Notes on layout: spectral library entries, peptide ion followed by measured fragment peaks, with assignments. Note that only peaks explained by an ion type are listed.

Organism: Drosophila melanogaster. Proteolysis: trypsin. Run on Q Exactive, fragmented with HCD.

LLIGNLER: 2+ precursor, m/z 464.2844
102.056 (Intensität 0.02)[imm(E)]  112.087 (Intensität 0.02)[imm(R-NH3)]  143.118 (Intensität 0.02)[int IG-CO]  158.092 (Intensität 0.04)[y1-NH3]  171.113 (Intensität 0.04)[int IG]  172.071 (Intensität 0.02)[int GN]  175.119 (Intensität 0.23)[y1]  199.180 (Intensität 0.77)[a2]
200.139 (Intensität 0.01)[int NL-CO]  215.139 (Intensität 0.02)[int LE-CO]  227.175 (Intensität 0.32)[b2]  228.134 (Intensität 0.02)[int NL]  243.133 (Intensität 0.02)[int LE]  284.195 (Intensität 0.01)[int LIG]  285.155 (Intensität 0.07)[int IGN]  287.134 (Intensität 0.03)[y2-NH3]
304.161 (Intensität 0.03)[y2]  351.204 (Intensität 0.01)[y6++]  398.239 (Intensität 0.02)[int LIGN]  400.219 (Intensität 0.02)[y3-NH3]  414.197 (Intensität 0.01)[int GNLE]  417.246 (Intensität 0.03)[y3]  514.262 (Intensität 0.03)[y4-NH3]  531.289 (Intensität 0.08)[y4]
570.302 (Intensität 0.01)[y5-H2O]  571.282 (Intensität 0.04)[y5-NH3]  588.309 (Intensität 0.68)[y5]  683.388 (Intensität 0.01)[y6-H2O]  684.371 (Intensität 0.05)[y6-NH3]  701.393 (Intensität 1.00)[y6]  814.479 (Intensität 0.13)[y7]
Probability: 99%